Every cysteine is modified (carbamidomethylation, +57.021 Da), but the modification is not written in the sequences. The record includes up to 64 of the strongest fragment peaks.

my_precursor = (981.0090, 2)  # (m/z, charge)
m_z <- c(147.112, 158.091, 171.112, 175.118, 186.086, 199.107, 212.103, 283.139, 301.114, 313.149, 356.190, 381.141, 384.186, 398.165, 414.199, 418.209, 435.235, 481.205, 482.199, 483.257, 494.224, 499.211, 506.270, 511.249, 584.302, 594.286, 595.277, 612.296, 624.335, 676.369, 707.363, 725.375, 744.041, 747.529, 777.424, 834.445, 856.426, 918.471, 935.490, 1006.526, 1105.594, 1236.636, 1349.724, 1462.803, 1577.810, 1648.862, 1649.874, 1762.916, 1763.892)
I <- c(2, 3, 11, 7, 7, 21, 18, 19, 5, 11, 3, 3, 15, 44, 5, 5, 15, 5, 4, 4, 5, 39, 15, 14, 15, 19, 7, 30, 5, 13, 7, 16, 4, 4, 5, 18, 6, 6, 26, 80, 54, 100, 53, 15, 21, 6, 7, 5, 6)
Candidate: DPNATIIMLGTGTGIAP[Oxidation]FR, 75%
Measured neutral mass: 1960.003 Da
Annotation: y1-NH3 = 158.091 | int LG = 171.112 | y1 = 175.118 | int NA = 186.086 | int PN = 212.103 | int PNA = 283.139 | b4-NH3 = 381.141 | int PNAT = 384.186 | b4 = 398.165 | y3-NH3 = 418.209 | y3 = 435.235 | b5-H2O = 481.205 | b5 = 499.211 | y4 = 506.270 | a6 = 584.302 | b6-H2O = 594.286 | b6-NH3 = 595.277 | b6 = 612.296 | y6 = 676.369 | b7-H2O = 707.363 | b7 = 725.375 | y7 = 777.424 | y8 = 834.445 | b8 = 856.426 | y9-NH3 = 918.471 | y9 = 935.490 | y11 = 1105.594 | y12 = 1236.636 | y13 = 1349.724 | y14 = 1462.803

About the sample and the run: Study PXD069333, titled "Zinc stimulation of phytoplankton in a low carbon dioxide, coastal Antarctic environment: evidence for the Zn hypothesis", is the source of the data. Enzymatic digestion was performed using trypsin. Acquisition instrument: Orbitrap Fusion.